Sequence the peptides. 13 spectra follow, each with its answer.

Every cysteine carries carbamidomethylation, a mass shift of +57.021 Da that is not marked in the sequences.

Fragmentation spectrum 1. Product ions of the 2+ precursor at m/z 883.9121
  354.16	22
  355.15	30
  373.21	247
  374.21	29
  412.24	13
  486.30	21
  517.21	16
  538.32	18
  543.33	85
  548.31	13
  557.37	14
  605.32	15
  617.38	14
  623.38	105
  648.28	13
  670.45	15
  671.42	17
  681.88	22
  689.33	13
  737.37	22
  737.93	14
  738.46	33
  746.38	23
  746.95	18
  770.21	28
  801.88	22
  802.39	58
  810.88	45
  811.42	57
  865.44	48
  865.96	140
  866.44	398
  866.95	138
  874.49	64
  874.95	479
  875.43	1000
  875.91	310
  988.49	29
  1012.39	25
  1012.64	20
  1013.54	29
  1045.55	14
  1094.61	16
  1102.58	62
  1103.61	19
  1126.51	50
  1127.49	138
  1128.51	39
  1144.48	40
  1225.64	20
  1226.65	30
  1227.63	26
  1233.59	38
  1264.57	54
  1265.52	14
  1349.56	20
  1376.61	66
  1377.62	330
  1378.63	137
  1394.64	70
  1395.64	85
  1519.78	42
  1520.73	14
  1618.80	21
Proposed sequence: QFEEMGGHIDHIPEK (prob. 0.99)
Modified residues: none
Mass error: +0.2 ppm
Cleavages seen: 8 of 14
From protein: Uncharacterized protein (BAE27_10475, A0A1E7YLG6)
Neutral mass: 1765.810 Da
What each peak is:
  373.21 y3
  486.30 y4
  623.38 y5
  738.46 y6
  988.49 y8
  1102.58 y10
  1233.59 y11
  681.88 y12 2+
  1144.48 b10
  1394.64 b12
  355.15 y3-H2O
  517.21 b4-NH3
  648.28 b5-NH3
  1012.39 b9-NH3
  1126.51 b10-H2O
  1127.49 b10-NH3
  1264.57 b11-NH3
  1376.61 b12-H2O
  1377.62 b12-NH3
  874.95 precursor-H2O 2+
  374.21 y3 13C
  1103.61 y10 13C
  1128.51 b10-NH3 13C
  1265.52 b11-NH3 13C
  1378.63 b12-NH3 13C

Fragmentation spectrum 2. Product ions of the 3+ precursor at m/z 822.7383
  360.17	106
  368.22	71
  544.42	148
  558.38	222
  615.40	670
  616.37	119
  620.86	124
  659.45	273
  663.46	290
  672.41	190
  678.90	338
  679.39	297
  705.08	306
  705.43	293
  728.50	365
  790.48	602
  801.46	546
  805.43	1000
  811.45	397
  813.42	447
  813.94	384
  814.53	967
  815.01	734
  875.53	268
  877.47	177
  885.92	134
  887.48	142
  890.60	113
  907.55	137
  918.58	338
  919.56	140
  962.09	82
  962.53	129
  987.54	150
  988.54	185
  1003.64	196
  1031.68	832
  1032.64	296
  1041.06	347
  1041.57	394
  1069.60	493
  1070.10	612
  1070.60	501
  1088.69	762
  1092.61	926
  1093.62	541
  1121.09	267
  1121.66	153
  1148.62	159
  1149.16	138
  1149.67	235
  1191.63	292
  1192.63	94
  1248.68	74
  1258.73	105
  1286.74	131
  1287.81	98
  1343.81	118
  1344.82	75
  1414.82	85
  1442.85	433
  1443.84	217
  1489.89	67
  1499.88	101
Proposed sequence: GLGTGPNVQHQWVGNMMDGLVQK (prob. 0.90)
Modified residues: none
Mass error: -0.5 ppm
Cleavages seen: 9 of 22
Neutral mass: 2465.193 Da
What each peak is:
  544.42 y5
  659.45 y6
  790.48 y7
  1092.61 y10
  1191.63 y11
  885.92 y15 2+
  1041.06 y18 2+
  1069.60 y19 2+
  1148.62 y21 2+
  962.09 b18 2+
  368.22 b5-H2O
  678.90 b13-H2O 2+
  1093.62 y10 13C
  1192.63 y11 13C

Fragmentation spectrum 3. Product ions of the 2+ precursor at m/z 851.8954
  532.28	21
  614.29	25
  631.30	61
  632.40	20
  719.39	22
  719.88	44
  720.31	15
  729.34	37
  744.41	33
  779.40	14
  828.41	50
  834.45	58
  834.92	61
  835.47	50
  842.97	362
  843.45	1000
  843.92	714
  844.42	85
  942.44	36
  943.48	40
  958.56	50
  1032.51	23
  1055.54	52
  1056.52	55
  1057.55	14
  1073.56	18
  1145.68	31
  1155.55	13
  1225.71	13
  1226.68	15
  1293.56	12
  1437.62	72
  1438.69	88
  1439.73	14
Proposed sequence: QHPDAVLDVNGYCSK (prob. 0.90)
Modified residues: only the fixed ones
Mass error: -1.1 ppm
Cleavages seen: 4 of 14
Neutral mass: 1701.776 Da
What each peak is:
  614.29 y5
  942.44 y8
  1055.54 y9
  1437.62 y13
  719.39 y13 2+
  532.28 b5-NH3
  631.30 b6-NH3
  744.41 b7-NH3
  958.56 b9-NH3
  842.97 precursor-H2O 2+
  632.40 b6-NH3 13C

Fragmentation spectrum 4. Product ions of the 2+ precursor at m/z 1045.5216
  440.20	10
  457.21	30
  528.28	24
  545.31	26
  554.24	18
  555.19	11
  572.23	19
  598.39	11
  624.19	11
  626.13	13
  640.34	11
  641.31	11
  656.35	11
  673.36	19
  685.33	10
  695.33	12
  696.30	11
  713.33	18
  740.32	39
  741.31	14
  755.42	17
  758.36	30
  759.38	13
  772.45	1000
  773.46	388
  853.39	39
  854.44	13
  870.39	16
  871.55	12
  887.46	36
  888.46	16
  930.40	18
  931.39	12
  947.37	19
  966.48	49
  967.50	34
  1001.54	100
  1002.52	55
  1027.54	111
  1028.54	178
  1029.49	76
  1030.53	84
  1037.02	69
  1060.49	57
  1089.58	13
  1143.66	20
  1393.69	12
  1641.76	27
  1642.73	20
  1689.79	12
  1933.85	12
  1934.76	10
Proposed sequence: RYETFSYLPPFSAEQVR (prob. 0.90)
Modified residues: none
Mass error: +0.8 ppm
Cleavages seen: 3 of 16
From protein: Ribulose bisphosphate carboxylase small subunit (cbbS, A0A1E7YS31)
Neutral mass: 2089.029 Da
What each peak is:
  1030.53 y9
  1143.66 y10
  1641.76 y14
  947.37 b7
  1060.49 b8
  930.40 b7-NH3
  931.39 b7-NH3 13C
  1642.73 y14 13C

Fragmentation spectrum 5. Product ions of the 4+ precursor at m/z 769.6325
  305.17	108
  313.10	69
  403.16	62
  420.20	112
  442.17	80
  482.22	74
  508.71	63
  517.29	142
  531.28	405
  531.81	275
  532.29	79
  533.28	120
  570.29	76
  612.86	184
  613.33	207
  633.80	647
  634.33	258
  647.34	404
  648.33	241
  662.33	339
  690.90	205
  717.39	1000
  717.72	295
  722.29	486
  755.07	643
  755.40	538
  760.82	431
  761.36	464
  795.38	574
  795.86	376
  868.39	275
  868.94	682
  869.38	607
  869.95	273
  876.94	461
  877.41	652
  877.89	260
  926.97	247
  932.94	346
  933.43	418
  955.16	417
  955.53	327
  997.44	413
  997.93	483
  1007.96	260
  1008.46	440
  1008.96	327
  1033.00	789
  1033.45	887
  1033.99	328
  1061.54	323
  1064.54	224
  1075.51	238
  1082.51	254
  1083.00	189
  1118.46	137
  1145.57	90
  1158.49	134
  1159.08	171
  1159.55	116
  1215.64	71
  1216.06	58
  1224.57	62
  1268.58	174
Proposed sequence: GGVPMIHGNVVYVGSPVTSDYDAINLDTGK (prob. 0.90)
Modified residues: none
Mass error: -0.3 ppm
Cleavages seen: 11 of 29
From protein: TetH (tetH, A4ZV25)
Neutral mass: 3074.501 Da
What each peak is:
  305.17 y3
  420.20 y4
  533.28 y5
  647.34 y6
  877.41 y17 2+
  1008.46 y19 2+
  955.16 y27 3+
  442.17 b5
  482.22 b10 2+
  1061.54 b11
  531.28 b11 2+
  662.33 b13 2+
  690.90 b14 2+
  1158.49 b23 2+
  403.16 y4-NH3
  612.86 b12 2+ or y11 2+

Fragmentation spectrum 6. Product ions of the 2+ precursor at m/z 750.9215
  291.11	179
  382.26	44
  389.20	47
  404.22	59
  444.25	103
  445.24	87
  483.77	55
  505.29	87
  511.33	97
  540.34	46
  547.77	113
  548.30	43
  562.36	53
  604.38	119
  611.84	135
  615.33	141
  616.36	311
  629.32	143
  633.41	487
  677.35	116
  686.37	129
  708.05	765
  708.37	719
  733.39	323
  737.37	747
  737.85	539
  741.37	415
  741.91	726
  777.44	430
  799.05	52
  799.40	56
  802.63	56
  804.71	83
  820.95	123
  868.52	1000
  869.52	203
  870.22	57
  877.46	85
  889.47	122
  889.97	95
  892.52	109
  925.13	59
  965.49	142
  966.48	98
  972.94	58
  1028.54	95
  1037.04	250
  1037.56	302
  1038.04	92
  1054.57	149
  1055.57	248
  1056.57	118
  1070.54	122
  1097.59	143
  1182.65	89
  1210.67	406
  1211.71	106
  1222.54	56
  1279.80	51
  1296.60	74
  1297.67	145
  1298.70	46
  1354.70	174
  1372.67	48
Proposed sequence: LLQRIEDQTISGK (prob. 0.99)
Modified residues: none
Mass error: -1.5 ppm
Cleavages seen: 8 of 12
From protein: Aspartyl/glutamyl-tRNA(Asn/Gln) amidotransferase subunit B (gatB, A0A1E7YM03)
Neutral mass: 1499.828 Da
What each peak is:
  291.11 y3
  404.22 y4
  505.29 y5
  633.41 y6
  877.46 y8
  511.33 b4
  868.52 b7
  1097.59 b9
  1210.67 b10
  1297.67 b11
  1354.70 b12
  615.33 y6-H2O
  616.36 y6-NH3
  1279.80 b11-H2O
  1182.65 a10
  741.91 precursor-H2O 2+
  869.52 b7 13C
  1211.71 b10 13C
  1298.70 b11 13C

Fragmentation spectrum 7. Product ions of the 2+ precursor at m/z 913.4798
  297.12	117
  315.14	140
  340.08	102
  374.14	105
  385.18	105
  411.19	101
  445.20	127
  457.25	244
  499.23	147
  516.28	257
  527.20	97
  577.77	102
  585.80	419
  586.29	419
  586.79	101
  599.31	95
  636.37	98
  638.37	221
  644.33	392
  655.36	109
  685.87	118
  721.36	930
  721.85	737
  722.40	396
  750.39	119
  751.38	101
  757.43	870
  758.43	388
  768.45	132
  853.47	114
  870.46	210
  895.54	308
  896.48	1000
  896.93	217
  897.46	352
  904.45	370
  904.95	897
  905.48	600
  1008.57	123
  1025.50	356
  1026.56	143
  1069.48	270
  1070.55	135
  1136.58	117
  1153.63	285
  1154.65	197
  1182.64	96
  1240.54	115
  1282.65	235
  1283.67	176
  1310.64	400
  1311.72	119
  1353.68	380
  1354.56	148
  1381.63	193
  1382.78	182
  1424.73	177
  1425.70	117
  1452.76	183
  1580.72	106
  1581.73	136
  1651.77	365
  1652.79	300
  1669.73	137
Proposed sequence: AALEAAEQERLQAAQAR (prob. 0.99)
Modified residues: none
Mass error: +0.5 ppm
Cleavages seen: 12 of 16
From protein: Large ribosomal subunit protein bL9 (rplI, A0A1E7YY28)
Neutral mass: 1824.945 Da
What each peak is:
  374.14 y3
  445.20 y4
  516.28 y5
  644.33 y6
  757.43 y7
  457.25 y8 2+
  586.29 y10 2+
  685.87 y12 2+
  721.36 y13 2+
  385.18 b4
  527.20 b6
  1069.48 b10
  1182.64 b11
  1310.64 b12
  1381.63 b13
  1452.76 b14
  1580.72 b15
  1651.77 b16
  1025.50 y9-NH3
  1153.63 y10-NH3
  638.37 b7-H2O
  499.23 a6 or y5-NH3
  896.48 y8-NH3 or b9-NH3
  1282.65 y11-NH3 or a12
  1353.68 y12-NH3 or a13
  1424.73 y13-NH3 or a14
  904.45 precursor-H2O 2+
  758.43 y7 13C
  1026.56 y9-NH3 13C
  1070.55 b10 13C
  1154.65 y10-NH3 13C
  1311.72 b12 13C
  1382.78 b13 13C
  1652.79 b16 13C

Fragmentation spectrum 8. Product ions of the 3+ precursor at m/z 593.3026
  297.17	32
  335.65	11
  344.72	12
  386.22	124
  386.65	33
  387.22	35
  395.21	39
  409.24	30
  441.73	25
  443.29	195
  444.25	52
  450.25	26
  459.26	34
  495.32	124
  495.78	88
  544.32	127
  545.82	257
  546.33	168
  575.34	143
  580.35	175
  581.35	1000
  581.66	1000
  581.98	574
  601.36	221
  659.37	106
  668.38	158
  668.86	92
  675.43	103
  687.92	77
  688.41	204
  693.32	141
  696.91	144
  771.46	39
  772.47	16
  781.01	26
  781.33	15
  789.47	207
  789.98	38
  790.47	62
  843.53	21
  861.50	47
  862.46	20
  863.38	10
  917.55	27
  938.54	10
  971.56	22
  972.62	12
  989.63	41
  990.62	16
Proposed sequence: EAPRPAAPAQTSGTGPGGR (prob. 0.99)
Modified residues: none
Mass error: -0.4 ppm
Cleavages seen: 9 of 18
From protein: tRNA threonylcarbamoyladenosine dehydratase (BAE27_14460, A0A1E7YTH7)
Neutral mass: 1776.886 Da
What each peak is:
  386.22 y4
  443.29 y5
  544.32 y6
  601.36 y7
  688.41 y8
  395.21 y9 2+
  917.55 y10
  459.26 y10 2+
  693.32 b7
  790.47 b8
  861.50 b9
  989.63 b10
  545.82 b11 2+
  668.38 b14 2+
  696.91 b15 2+
  771.46 y9-H2O
  450.25 y10-H2O 2+
  675.43 b7-H2O
  843.53 b9-H2O
  580.35 b12-H2O 2+
  659.37 b14-H2O 2+
  687.92 b15-H2O 2+
  789.47 y9 or y17 2+
  444.25 y5 13C
  862.46 b9 13C
  990.62 b10 13C

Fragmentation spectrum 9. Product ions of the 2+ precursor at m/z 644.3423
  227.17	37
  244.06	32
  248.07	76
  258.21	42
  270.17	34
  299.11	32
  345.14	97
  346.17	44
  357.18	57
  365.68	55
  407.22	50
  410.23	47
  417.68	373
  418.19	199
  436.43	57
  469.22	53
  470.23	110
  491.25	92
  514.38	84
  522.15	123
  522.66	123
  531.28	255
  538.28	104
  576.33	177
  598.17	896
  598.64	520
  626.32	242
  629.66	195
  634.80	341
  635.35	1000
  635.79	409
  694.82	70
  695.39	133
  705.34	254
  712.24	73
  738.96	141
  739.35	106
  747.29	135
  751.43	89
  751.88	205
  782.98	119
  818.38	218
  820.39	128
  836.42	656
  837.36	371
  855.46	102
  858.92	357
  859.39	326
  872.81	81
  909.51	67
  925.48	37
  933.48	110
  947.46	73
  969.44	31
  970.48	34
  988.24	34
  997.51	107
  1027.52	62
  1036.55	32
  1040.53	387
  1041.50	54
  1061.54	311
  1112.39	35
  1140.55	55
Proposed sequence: LLNEIEADVSGK (prob. 0.99)
Modified residues: none
Mass error: -1.4 ppm
Cleavages seen: 6 of 11
Neutral mass: 1286.670 Da
What each peak is:
  576.33 y6
  705.34 y7
  818.38 y8
  947.46 y9
  1061.54 y10
  531.28 y10 2+
  227.17 b2
  470.23 b4
  712.24 b6
  997.51 b9
  695.39 b6-NH3
  969.44 a9
  635.35 precursor-H2O 2+

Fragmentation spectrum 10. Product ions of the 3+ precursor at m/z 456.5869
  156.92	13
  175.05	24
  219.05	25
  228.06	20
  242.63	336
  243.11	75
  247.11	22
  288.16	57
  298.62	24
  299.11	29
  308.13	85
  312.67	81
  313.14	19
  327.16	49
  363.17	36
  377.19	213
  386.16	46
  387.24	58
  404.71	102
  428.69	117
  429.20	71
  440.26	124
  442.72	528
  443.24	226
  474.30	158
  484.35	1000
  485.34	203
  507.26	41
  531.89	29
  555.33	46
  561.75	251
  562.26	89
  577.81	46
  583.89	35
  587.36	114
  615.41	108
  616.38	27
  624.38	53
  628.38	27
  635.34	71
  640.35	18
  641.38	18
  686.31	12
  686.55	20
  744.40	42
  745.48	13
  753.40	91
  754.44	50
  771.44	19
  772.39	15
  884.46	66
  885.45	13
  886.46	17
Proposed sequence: LGREPAEMPVIR (prob. 0.99)
Modified residues: none
Mass error: -0.2 ppm
Cleavages seen: 7 of 11
From protein: Phosphoglycolate phosphatase (BAE27_14740, A0A1E7YIV5)
Neutral mass: 1366.739 Da
What each peak is:
  175.05 y1
  288.16 y2
  387.24 y3
  484.35 y4
  242.63 y4 2+
  615.41 y5
  308.13 y5 2+
  744.40 y6
  327.16 b3
  624.38 b6
  312.67 b6 2+
  753.40 b7
  377.19 b7 2+
  884.46 b8
  442.72 b8 2+
  531.89 b10-H2O 2+
  485.34 y4 13C
  616.38 y5 13C
  745.48 y6 13C
  754.44 b7 13C
  885.45 b8 13C

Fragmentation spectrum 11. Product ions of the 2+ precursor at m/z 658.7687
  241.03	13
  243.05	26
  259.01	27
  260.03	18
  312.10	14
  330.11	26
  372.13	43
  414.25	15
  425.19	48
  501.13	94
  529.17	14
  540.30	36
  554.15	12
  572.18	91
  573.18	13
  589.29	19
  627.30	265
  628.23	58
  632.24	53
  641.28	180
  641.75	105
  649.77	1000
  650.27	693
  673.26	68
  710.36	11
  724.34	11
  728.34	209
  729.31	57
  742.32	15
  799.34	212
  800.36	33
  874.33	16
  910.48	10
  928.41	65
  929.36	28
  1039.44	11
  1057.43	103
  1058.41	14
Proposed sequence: QMEEATSDYDK (prob. 0.99)
Modified residues: none
Mass error: -0.7 ppm
Cleavages seen: 7 of 10
From protein: Chaperonin GroEL (groEL, A0A1E7YW66)
Neutral mass: 1315.523 Da
What each peak is:
  425.19 y3
  540.30 y4
  627.30 y5
  728.34 y6
  799.34 y7
  928.41 y8
  1057.43 y9
  589.29 b5
  710.36 y6-H2O
  1039.44 y9-H2O
  243.05 b2-NH3
  372.13 b3-NH3
  501.13 b4-NH3
  572.18 b5-NH3
  673.26 b6-NH3
  874.33 b8-H2O
  649.77 precursor-H2O 2+
  573.18 b5-NH3 13C
  628.23 y5 13C
  729.31 y6 13C
  800.36 y7 13C
  929.36 y8 13C
  1058.41 y9 13C

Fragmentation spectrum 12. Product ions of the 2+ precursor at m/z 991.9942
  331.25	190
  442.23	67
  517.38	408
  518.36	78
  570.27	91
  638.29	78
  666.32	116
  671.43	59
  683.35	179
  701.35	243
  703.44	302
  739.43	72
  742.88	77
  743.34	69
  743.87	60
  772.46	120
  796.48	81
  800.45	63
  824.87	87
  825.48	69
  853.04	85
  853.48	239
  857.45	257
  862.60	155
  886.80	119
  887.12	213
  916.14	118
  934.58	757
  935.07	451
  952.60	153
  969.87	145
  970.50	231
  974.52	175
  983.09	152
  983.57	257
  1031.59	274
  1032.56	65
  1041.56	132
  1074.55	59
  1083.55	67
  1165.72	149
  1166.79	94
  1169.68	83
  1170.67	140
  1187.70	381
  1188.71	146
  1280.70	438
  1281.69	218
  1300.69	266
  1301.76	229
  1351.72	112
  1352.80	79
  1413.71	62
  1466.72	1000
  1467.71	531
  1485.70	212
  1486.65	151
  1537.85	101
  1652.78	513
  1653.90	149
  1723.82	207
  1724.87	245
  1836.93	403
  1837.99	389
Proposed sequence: DYYQILGVGRDADADAIK (prob. 0.99)
Modified residues: none
Mass error: -0.3 ppm
Cleavages seen: 16 of 17
From protein: Cytochrome C biogenesis protein (BAE27_14850, A0A1E7YIX7)
Neutral mass: 1981.974 Da
What each peak is:
  331.25 y3
  517.38 y5
  703.44 y7
  974.52 y9
  1031.59 y10
  1187.70 y12
  1300.69 y13
  1413.71 y14
  853.04 y16 2+
  442.23 b3
  570.27 b4
  683.35 b5
  796.48 b6
  853.48 b7
  952.60 b8
  1165.72 b10
  1280.70 b11
  1351.72 b12
  1466.72 b13
  1537.85 b14
  1652.78 b15
  1723.82 b16
  862.60 b16 2+
  1836.93 b17
  800.45 y8-H2O
  1169.68 y12-H2O
  1170.67 y12-NH3
  666.32 b5-NH3
  825.48 a7
  934.58 y17 2+ or b8-H2O
  983.09 precursor-H2O 2+
  518.36 y5 13C
  1032.56 y10 13C
  1166.79 b10 13C
  1188.71 y12 13C
  1281.69 b11 13C
  1301.76 y13 13C
  1352.80 b12 13C
  1467.71 b13 13C
  1653.90 b15 13C
  1724.87 b16 13C
  1837.99 b17 13C

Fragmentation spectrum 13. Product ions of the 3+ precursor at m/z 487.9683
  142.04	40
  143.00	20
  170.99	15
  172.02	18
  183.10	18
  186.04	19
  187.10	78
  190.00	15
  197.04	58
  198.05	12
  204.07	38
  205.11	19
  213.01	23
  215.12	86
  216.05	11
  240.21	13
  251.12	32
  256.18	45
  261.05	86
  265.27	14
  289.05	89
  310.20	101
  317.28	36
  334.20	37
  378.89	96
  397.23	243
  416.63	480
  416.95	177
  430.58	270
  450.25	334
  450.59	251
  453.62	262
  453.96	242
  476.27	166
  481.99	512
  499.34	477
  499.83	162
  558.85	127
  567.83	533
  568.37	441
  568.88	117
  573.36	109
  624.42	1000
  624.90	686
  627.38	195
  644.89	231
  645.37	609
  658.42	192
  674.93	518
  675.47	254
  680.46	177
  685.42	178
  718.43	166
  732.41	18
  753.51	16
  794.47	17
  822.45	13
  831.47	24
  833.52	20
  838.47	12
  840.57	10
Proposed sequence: ITLHTARPGVVIGK (prob. 0.99)
Modified residues: none
Mass error: +0.2 ppm
Cleavages seen: 8 of 13
From protein: Small ribosomal subunit protein uS3 (rpsC, A0A1E7YR91)
Neutral mass: 1460.883 Da
What each peak is:
  204.07 y2
  317.28 y3
  499.34 y10 2+
  567.83 y11 2+
  624.42 y12 2+
  416.95 y12 3+
  674.93 y13 2+
  450.25 y13 3+
  215.12 b2
  397.23 b7 2+
  573.36 b11 2+
  658.42 b13 2+
  558.85 y11-H2O 2+
  197.04 b2-H2O
  481.99 precursor-H2O 3+

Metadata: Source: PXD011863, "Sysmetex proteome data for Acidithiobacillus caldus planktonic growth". organism=Acidithiobacillus caldus. Part of a biomining project studying planktonic and mineral-attached (biofilm) cells of acidophilic bacteria during chalcopyrite bioleaching, alone or in combinations and inoculation orders. This dataset holds proteomes of planktonic Acidithiobacillus caldus cells. Proteins were cut into peptides with trypsin. Acquisition instrument: LTQ Orbitrap Elite. The fragment scans are low resolution (about ±0.5 m/z).